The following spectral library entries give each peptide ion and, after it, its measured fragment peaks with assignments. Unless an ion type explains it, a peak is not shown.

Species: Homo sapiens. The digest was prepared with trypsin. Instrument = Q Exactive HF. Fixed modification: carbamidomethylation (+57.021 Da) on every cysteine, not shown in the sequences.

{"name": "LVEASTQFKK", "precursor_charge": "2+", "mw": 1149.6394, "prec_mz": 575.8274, "masses": [102.055, 129.102, 130.086, 147.113, 185.165, 213.160, 300.155, 422.272, 460.741, 550.334, 651.374, 738.401, 809.443, 920.462, 938.494, 1037.539], "heights": [43, 491, 150, 607, 999, 216, 817, 66, 142, 57, 43, 156, 188, 138, 515, 39], "label": ["E immonium", "y1-H2O", "y1-NH3", "y1", "a2", "b2", "int(VEA)", "y3", "y8-H2O²⁺", "y4", "y5", "y6", "y7", "y8-H2O", "y8", "y9"]}
Certainty: very strong, 99%

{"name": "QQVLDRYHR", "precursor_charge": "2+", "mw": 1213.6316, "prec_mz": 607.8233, "masses": [101.072, 110.071, 136.076, 158.092, 175.119, 239.113, 240.098, 257.124, 312.176, 316.175, 339.167, 475.242, 598.817, 599.314, 614.316, 631.344, 729.341, 842.422, 941.489, 1012.537, 1040.522], "heights": [115, 289, 70, 69, 999, 111, 287, 150, 66, 467, 84, 137, 626, 856, 111, 118, 141, 324, 110, 74, 144], "label": ["a1", "H immonium", "Y immonium", "y1-NH3", "y1", "b2-H2O", "b2-NH3", "b2", "y2", "y4²⁺", "b3-NH3", "y3", "parent-H2O²⁺", "parent-NH3²⁺", "y4-NH3", "y4", "y5-NH3", "y6-NH3", "y7-NH3", "a8", "b8"]}
Certainty: very strong, 99%